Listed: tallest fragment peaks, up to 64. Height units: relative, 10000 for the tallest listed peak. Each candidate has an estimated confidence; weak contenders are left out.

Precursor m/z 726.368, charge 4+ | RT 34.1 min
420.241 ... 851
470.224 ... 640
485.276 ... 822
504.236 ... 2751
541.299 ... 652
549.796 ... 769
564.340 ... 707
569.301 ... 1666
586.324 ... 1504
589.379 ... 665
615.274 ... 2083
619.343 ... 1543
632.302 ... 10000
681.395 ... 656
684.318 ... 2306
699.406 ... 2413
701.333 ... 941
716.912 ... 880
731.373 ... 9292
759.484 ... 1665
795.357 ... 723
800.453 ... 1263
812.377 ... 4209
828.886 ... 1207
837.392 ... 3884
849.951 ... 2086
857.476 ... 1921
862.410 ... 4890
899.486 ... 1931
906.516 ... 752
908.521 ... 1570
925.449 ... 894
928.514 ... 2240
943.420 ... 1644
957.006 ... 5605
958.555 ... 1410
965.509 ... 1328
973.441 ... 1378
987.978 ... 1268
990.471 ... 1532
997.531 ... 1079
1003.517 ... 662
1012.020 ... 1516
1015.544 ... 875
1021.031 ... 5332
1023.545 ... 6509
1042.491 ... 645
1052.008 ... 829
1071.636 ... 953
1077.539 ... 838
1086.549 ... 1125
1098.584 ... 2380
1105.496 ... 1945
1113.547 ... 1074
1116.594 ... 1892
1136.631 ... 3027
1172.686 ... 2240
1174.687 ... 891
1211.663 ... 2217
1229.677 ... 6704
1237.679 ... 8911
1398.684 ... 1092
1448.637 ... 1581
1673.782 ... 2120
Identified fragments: int(PKDE) = 470.22; b4+ = 485.28; b11-H2O++ = 549.80; b5+ = 586.32; y5-NH3+ = 615.27; y5+ = 632.30; b6-H2O+ = 681.40; int(PKDEVD) = 684.32; b6+ = 699.41; y6+ = 731.37; b7+ = 800.45; y14-NH3++ = 828.89; y14++ = 837.39; b16++ = 849.95; b8+ = 857.48; y7+ = 862.41; b17++ = 899.49; y25+++ = 925.45; b9+ = 928.51; b18++ = 957.01; y8-NH3+ = 973.44; y17++ = 987.98; y8+ = 990.47; b10-H2O+ = 997.53; b19-H2O++ = 1012.02; b10+ = 1015.54; b19++ = 1021.03; y19++ = 1052.01; b20-H2O++ = 1077.54; b20++ = 1086.55; b11-H2O+ = 1098.58; y9+ = 1105.50; b11+ = 1116.59; b12-H2O+ = 1211.66; b12+ = 1229.68; y12+ = 1448.64; y14+ = 1673.78
Leading candidate: KQDITITGASTLPKDEVDQMVQEAER, very high
PTMs: none; Formula: C121H204N34O46S; Matched intensity: 65%; Cleavages seen: 17 of 25; Precursor neutral mass: 2901.443 Da; Order taken from the database: Q2-I4, P13-K14, D15-E16, Q22-R26

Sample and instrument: This sample is of Arabidopsis thaliana origin. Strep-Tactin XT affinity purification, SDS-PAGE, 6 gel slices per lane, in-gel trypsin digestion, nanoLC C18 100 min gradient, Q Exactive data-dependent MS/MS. Sample conditions: material: rosette leaf, StrepTactin affinity eluate. For digestion, trypsin was used. Data acquired on Q Exactive.